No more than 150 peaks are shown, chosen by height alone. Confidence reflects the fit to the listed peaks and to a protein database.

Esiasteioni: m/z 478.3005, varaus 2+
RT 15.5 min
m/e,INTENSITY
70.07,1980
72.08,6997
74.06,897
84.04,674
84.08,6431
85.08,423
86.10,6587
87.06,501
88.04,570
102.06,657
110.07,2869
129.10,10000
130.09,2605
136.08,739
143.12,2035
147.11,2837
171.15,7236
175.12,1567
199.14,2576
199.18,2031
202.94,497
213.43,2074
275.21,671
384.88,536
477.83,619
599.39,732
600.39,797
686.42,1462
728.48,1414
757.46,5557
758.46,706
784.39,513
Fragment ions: y1 147.11, y2 275.21, y6 599.39, y7 686.42, y8 757.46, b2 199.14, y1-H2O 129.10, y1-NH3 130.09, a2 171.15, Imm-P 70.07, Imm-V 72.08, Imm-K-NH3 84.08, Imm-L/I 86.10, Imm-K-NH3 isotope 85.08, y8 isotope 758.46
Proposed sequence: VVASGPGIKK - 99%
Modifications: none | Chemical formula: C43H78N12O12 | Monoisotopic mass: 954.5862 Da | Error: +0.2 ppm | Share of listed intensity explained: 75% | Bonds covered: 5 of 9 | Protein match: Filamin-A (DPMN_032751, A0A9D4RKE0) | Measured neutral mass: 954.586 Da

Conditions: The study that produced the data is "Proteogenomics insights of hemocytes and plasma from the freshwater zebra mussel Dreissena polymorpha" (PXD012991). The sample is from Dreissena polymorpha. Proteogenomic study of zebra mussel hemolymph combining RNA-seq-derived protein databases with shotgun proteomics to discover immune proteins in hemocytes and plasma. Four hemolymph-derived protein samples were analysed. Digestion protease: trypsin. Recorded on Q Exactive.